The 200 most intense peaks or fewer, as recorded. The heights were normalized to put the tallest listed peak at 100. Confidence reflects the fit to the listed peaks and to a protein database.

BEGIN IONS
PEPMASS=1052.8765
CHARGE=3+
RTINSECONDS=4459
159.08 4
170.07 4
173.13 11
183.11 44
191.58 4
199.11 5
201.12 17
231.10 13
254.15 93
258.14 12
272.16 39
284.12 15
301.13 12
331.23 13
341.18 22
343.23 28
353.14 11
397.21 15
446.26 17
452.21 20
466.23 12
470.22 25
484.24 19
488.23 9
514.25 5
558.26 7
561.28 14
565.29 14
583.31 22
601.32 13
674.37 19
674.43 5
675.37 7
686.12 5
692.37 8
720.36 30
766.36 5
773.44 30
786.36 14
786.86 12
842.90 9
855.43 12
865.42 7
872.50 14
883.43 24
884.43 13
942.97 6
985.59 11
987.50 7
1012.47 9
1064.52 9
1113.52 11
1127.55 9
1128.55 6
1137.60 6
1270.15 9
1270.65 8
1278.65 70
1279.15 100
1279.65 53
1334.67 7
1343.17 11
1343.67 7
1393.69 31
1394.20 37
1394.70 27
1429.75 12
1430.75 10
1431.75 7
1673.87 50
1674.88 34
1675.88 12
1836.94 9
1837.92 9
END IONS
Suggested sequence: ISAVTEPGELSVHYPFPTMDLVVLDDALK (confidence 99%)
Modified residues: none
Calculated monoisotopic mass: 3155.6101 Da
Precursor mass error: -0.8 ppm
Bonds covered: 16 of 28
Observed mass: 3155.608 Da
Order not fixed by the main ion series: I1-S2, P7-V12, P15-F16, P17-D20, A27-K29
Peak identities:
159.08,int(SA)
173.13,a2
183.11,b2-18
199.11,int(PT)
201.12,b2
231.10,int(TE)
254.15,b3-18
258.14,int(SAV)
272.16,b3
284.12,int(EPG)
301.13,int(HY)
331.23,y3
397.21,int(PGEL)
446.26,y4
484.24,int(PGELS)
558.26,int(PTMDL)
561.28,y5
583.31,b6-18
601.32,b6
674.37,y6
675.37,y6 isotope
773.44,y7
855.43,b16-18^2
872.50,y8
985.59,y9
987.50,y17^2
1270.15,y23-17^2
1270.65,y23-17^2 isotope
1278.65,y23^2
1279.15,y23^2 isotope
1279.65,y23^2 2nd isotope
1334.67,y24-17^2
1343.17,y24^2
1343.67,y24^2 isotope
1393.69,y25^2
1394.20,y25^2 isotope
1394.70,y25^2 2nd isotope
1429.75,y13
1430.75,y13 isotope
1431.75,y13 2nd isotope
1673.87,y15
1674.88,y15 isotope
1675.88,y15 2nd isotope
1836.94,y16

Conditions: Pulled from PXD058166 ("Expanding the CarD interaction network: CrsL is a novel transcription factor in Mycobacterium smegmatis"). The material is from Mycolicibacterium smegmatis. Sample details: material: cells; genotype: ApeB-FLAG; treatment: anhydrotetracycline induction; dose: 10 ng/mL anhydrotetracycline; time: stationary phase (24 h); medium: Middlebrook 7H9 with 0.2% glycerol and 0.05% Tween 80; extract: anti-FLAG immunoprecipitation eluate. The peptides result from digestion with trypsin. Fragmentation by HCD; spectra measured on Orbitrap Fusion Lumos.